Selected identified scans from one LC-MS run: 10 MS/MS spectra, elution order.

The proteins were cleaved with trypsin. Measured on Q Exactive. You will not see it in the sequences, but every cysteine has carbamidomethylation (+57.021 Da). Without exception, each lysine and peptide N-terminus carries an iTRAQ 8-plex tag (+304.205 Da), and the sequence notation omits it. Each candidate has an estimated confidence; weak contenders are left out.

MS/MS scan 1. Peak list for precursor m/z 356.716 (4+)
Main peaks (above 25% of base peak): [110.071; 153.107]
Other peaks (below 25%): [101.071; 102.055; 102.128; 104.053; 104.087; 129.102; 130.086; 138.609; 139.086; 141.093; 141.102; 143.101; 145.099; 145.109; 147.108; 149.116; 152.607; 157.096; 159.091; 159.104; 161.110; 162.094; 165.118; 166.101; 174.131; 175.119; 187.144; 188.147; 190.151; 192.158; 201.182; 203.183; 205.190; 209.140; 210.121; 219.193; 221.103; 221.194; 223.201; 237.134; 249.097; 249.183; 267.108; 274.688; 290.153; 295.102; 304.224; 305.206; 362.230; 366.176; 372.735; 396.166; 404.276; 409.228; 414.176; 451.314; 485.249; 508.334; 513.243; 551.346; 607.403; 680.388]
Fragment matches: 451.314 is y1 +K | 508.334 is y2 +G | 607.403 is y3 +V | 372.735 is y4 2+ +H | 404.276 is b1 +V | 551.346 is b2 +F | 680.388 is b3 +E | 409.228 is b4 2+ +H | 366.176 is internal-EHV | 396.166 is internal-FEH-H2O | 414.176 is internal-FEH | 513.243 is internal-FEHV | 102.055 is imm(E) | 110.071 is imm(H)
Shortlist:
* VFEHVGK (confidence 0.99)
Observed mass: 1422.835 Da

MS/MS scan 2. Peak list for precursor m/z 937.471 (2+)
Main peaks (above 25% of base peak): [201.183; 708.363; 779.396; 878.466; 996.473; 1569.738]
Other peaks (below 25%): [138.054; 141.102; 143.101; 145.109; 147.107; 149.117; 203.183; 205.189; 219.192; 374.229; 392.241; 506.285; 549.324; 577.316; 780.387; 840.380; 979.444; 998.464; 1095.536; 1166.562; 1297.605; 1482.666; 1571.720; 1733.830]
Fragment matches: 996.473 is y10 | 1095.536 is y11 +V | 1166.562 is y12 +A | 1297.605 is y13 +M | 1482.666 is y16 +GGA | 392.241 is b1 +S | 506.285 is b3 +GG | 577.316 is b4 +A | 708.363 is b5 +M | 779.396 is b6 +A | 878.466 is b7 +V | 979.444 is y10-NH3 | 549.324 is a4
Shortlist:
* SGGAMAVPGPMGPMGPR (confidence 0.90)
Observed mass: 1872.927 Da

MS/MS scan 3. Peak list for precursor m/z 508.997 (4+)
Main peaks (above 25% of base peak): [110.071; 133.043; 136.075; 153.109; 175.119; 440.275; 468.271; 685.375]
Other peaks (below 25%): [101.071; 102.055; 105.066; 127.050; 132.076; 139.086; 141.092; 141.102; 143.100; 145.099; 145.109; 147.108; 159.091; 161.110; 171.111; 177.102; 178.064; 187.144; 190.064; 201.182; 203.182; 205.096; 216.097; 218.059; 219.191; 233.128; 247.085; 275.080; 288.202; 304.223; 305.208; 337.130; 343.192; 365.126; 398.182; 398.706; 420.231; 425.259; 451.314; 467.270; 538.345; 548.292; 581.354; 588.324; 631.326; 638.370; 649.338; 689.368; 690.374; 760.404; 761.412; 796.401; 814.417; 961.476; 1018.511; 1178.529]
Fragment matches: 175.119 is y1 +R | 288.202 is y2 +I | 425.259 is y3 +H | 588.324 is y4 +Y | 685.375 is y5 +P | 343.192 is y5 2+ | 814.417 is y6 +E | 961.476 is y7 +F | 1018.511 is y8 +G | 1178.529 is y9 +C | 468.271 is b1 +Y | 581.354 is b2 +I | 638.370 is b3 +G | 796.401 is y6-H2O | 398.706 is y6-H2O 2+ | 440.275 is a1 | 171.111 is internal-IG | 177.102 is internal-GF-CO | 190.064 is internal-GC-CO | 205.096 is internal-GF | 218.059 is internal-GC | 275.080 is internal-GGC | 365.126 is internal-CGF | 398.182 is internal-PYH | 102.055 is imm(E) | 110.071 is imm(H) | 133.043 is imm(C(cam)) | 136.075 is imm(Y)
Shortlist:
* YIGGCCGFEPYHIR (confidence 0.99)
Observed mass: 2031.959 Da

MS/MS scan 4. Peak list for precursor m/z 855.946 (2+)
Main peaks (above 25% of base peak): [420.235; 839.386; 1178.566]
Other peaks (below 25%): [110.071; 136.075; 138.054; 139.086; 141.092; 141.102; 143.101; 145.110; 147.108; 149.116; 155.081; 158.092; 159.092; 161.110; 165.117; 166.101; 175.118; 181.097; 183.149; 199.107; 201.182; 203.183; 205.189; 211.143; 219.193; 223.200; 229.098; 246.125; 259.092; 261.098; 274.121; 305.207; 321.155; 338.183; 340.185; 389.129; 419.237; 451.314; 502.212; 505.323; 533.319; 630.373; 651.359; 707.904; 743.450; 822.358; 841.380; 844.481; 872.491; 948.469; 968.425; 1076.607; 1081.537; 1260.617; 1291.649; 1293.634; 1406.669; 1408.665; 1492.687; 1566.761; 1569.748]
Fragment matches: 175.118 is y1 +R | 338.183 is y2 +Y | 839.386 is y6 | 968.425 is y7 +E | 1178.566 is y9 +PL | 1291.649 is y10 +L | 420.235 is b1 +D | 533.319 is b2 +L | 630.373 is b3 +P | 743.450 is b4 +L | 872.491 is b5 +E | 1260.617 is b8 +PMC | 158.092 is y1-NH3 | 321.155 is y2-NH3 | 822.358 is y6-NH3 | 505.323 is a2 | 183.149 is internal-LP-CO | 211.143 is internal-LP | 229.098 is internal-PM | 246.125 is internal-CI-CO | 274.121 is internal-CI | 340.185 is internal-PLE | 389.129 is internal-PMC | 502.212 is internal-PMCI | 136.075 is imm(Y)
Shortlist:
* DLPLEPMCIYR (confidence 0.99)
Observed mass: 1709.877 Da

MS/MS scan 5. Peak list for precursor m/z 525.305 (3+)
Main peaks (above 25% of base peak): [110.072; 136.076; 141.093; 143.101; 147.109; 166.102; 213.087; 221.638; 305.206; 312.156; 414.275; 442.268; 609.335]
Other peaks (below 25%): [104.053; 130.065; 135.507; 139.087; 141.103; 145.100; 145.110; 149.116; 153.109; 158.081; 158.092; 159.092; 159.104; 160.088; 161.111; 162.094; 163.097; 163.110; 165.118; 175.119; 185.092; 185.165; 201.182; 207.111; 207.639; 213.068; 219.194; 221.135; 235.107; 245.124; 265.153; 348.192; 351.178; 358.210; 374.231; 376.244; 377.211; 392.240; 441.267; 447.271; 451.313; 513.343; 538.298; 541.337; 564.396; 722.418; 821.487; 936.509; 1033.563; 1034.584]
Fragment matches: 175.119 is y1 +R | 538.298 is y4 +YLS | 609.335 is y5 +A | 722.418 is y6 +I | 821.487 is y7 +V | 936.509 is y8 +D | 1033.563 is y9 +P | 442.268 is b1 +H | 221.638 is b1 2+ | 541.337 is b2 +V | 377.211 is b4 2+ +PD | 158.092 is y1-NH3 | 245.124 is y2-NH3 | 358.210 is y3-NH3 | 414.275 is a1 | 513.343 is a2 | 185.092 is internal-PD-CO | 207.111 is internal-AY-CO | 213.087 is internal-PD | 235.107 is internal-AY | 312.156 is internal-VPD | 348.192 is internal-IAY | 110.072 is imm(H) | 136.076 is imm(Y)
Shortlist:
* HVPDVIAYLSR (confidence 0.99)
Observed mass: 1572.893 Da

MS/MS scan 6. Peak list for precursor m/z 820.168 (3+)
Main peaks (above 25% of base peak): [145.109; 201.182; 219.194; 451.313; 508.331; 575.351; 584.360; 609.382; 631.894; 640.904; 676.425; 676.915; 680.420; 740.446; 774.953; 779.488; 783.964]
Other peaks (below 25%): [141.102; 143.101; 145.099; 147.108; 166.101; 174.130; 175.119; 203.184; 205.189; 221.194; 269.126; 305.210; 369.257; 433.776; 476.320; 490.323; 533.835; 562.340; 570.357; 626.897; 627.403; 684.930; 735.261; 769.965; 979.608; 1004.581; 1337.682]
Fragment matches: 451.313 is y1 +K | 508.331 is y2 +G | 609.382 is y3 +T | 680.420 is y4 +A | 779.488 is y5 +V | 979.608 is y7 +SI | 369.257 is b1 2+ +K | 433.776 is b2 2+ +E | 490.323 is b3 2+ +L | 533.835 is b4 2+ +S | 584.360 is b5 2+ +T | 640.904 is b6 2+ +I | 676.425 is b7 2+ +A | 740.446 is b8 2+ +Q | 783.964 is b9 2+ +S | 1004.581 is b14 2+ | 575.351 is b5-H2O 2+ | 631.894 is b6-H2O 2+ | 774.953 is b9-H2O 2+ | 305.210 is tag ion
Shortlist:
* KELSTIAQSIVATGK (confidence 0.99)
Observed mass: 2457.482 Da

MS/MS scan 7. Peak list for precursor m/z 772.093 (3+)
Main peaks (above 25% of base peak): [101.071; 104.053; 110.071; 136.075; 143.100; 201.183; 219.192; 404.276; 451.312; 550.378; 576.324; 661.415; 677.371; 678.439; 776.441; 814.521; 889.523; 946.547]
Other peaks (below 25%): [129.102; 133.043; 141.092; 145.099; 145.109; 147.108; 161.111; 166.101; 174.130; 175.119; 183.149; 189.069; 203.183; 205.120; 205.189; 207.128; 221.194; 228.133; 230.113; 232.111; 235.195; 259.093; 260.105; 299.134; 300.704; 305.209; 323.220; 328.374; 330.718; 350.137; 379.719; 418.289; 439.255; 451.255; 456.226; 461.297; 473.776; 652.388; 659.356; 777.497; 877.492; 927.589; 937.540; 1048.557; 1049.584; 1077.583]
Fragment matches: 451.312 is y1 +K | 550.378 is y2 +V | 678.439 is y3 +Q | 777.497 is y4 +V | 937.540 is y5 +C | 404.276 is b1 +V | 461.297 is b2 +G | 576.324 is b3 +D | 677.371 is b4 +T | 776.441 is b5 +V | 889.523 is b6 +L | 946.547 is b7 +G | 1077.583 is b8 +M | 661.415 is y3-NH3 | 1048.557 is y6-NH3 | 659.356 is b4-H2O | 1049.584 is a8 | 189.069 is internal-GM | 228.133 is internal-VQ | 230.113 is internal-TQ | 232.111 is internal-CV-CO | 260.105 is internal-CV | 101.071 is imm(Q) | 104.053 is imm(M) | 133.043 is imm(C(cam)) | 305.209 is tag ion
Shortlist:
* VGDTVLGMATQCVQVK (confidence 0.99)
Observed mass: 2313.257 Da

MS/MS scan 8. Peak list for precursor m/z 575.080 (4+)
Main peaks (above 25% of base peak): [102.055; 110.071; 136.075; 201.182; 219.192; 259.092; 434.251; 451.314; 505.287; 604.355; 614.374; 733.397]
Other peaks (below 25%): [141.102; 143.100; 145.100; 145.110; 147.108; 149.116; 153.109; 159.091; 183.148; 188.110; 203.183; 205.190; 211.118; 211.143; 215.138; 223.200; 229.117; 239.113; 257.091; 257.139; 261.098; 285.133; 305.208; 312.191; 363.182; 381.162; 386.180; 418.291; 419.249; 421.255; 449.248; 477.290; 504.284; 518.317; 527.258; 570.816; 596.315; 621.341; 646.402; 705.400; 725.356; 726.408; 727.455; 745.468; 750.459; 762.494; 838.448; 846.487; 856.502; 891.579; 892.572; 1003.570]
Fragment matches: 451.314 is y1 +K | 614.374 is y2 +Y | 727.455 is y3 +L | 856.502 is y4 +E | 1003.570 is y5 +F | 570.816 is y6 2+ +H | 621.341 is y7 2+ +T | 726.408 is y9 2+ +PL | 434.251 is b1 +E | 505.287 is b2 +A | 604.355 is b3 +V | 733.397 is b4 +E | 846.487 is b5 +L | 477.290 is a2 | 705.400 is a4 | 183.148 is internal-LP-CO | 211.118 is internal-TH-CO | 211.143 is internal-LP | 215.138 is internal-LT | 229.117 is internal-VE | 239.113 is internal-TH | 257.139 is internal-HF-CO | 285.133 is internal-HF | 312.191 is internal-PLT | 386.180 is internal-THF | 449.248 is internal-PLTH | 527.258 is internal-HFEL | 596.315 is internal-PLTHF | 725.356 is internal-PLTHFE | 102.055 is imm(E) | 110.071 is imm(H) | 136.075 is imm(Y) | 305.208 is tag ion
Shortlist:
* EAVELPLTHFELYK (confidence 0.99)
Observed mass: 2296.291 Da

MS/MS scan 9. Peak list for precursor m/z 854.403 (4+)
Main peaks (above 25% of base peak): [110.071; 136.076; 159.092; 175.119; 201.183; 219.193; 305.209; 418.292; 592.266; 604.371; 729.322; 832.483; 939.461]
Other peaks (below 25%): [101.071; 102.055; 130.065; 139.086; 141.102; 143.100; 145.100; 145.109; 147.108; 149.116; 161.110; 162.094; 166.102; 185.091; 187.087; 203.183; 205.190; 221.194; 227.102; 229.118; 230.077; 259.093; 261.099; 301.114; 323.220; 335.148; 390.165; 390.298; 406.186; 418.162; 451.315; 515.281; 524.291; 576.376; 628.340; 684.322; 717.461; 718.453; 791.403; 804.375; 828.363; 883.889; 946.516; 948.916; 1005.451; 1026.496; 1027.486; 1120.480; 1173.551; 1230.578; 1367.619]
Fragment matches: 175.119 is y1 +R | 335.148 is y2 +C | 406.186 is y3 +A | 592.266 is y4 +W | 729.322 is y5 +H | 939.461 is y7 +PL | 1026.496 is y8 +S | 1173.551 is y9 +F | 1230.578 is y10 +G | 1367.619 is y11 +H | 684.322 is y11 2+ | 948.916 is y16 2+ | 1005.451 is y17 2+ +L | 418.292 is b1 +L | 604.371 is b2 +W | 717.461 is b3 +L | 832.483 is b4 +D | 946.516 is b5 +N | 1027.486 is b24 3+ | 390.298 is a1 | 576.376 is a2 | 185.091 is internal-SP | 229.118 is internal-LD | 230.077 is internal-DN | 301.114 is internal-QGD | 101.071 is imm(Q) | 102.055 is imm(E) | 110.071 is imm(H) | 159.092 is imm(W) | 305.209 is tag ion
Shortlist:
* LWLDNTENDLNQGDDHGFSPLHWACR (confidence 0.99)
Observed mass: 3413.583 Da

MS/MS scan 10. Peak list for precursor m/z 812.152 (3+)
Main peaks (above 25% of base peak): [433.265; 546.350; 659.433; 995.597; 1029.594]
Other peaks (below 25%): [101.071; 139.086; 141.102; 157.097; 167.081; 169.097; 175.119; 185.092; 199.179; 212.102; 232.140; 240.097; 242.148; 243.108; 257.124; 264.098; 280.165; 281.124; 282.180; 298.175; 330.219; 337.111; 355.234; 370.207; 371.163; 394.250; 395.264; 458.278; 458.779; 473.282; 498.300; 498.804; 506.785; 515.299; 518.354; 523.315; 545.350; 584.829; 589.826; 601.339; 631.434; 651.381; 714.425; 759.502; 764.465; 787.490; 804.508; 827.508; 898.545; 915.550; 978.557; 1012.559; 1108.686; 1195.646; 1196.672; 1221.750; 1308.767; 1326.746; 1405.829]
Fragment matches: 175.119 is y1 +R | 232.140 is y2 +G | 473.282 is y4 +QI | 601.339 is y5 +Q | 714.425 is y6 +L | 827.508 is y7 +L | 898.545 is y8 +A | 995.597 is y9 +P | 498.300 is y9 2+ | 1108.686 is y10 +L | 1221.750 is y11 +L | 1405.829 is y13 +PS | 433.265 is b1 +Q | 546.350 is b2 +I | 659.433 is b3 +I | 787.490 is b4 +Q | 915.550 is b5 +Q | 1029.594 is b6 +N | 1326.746 is b9 +PSL | 978.557 is y9-NH3 | 1012.559 is b6-NH3 | 1195.646 is b8-H2O | 1196.672 is b8-NH3 | 1308.767 is b9-H2O | 518.354 is a2 | 631.434 is a3 | 759.502 is a4 | 141.102 is internal-PA-CO | 157.097 is internal-PS-CO | 167.081 is internal-PS-H2O | 169.097 is internal-PA | 185.092 is internal-PS | 212.102 is internal-NP | 242.148 is internal-IQ | 243.108 is internal-QN | 257.124 is internal-QQ | 280.165 is internal-PSL-H2O | 282.180 is internal-LPA | 298.175 is internal-PSL | 355.234 is internal-IIQ | 370.207 is internal-IQQ | 371.163 is internal-QQN | 395.264 is internal-LLPA | 651.381 is internal-PALLQQ | 101.071 is imm(Q) | 498.804 is y9 2+ 13C
Shortlist:
* QIIQQNPSLLPALLQQIGR (confidence 0.99)
Observed mass: 2433.434 Da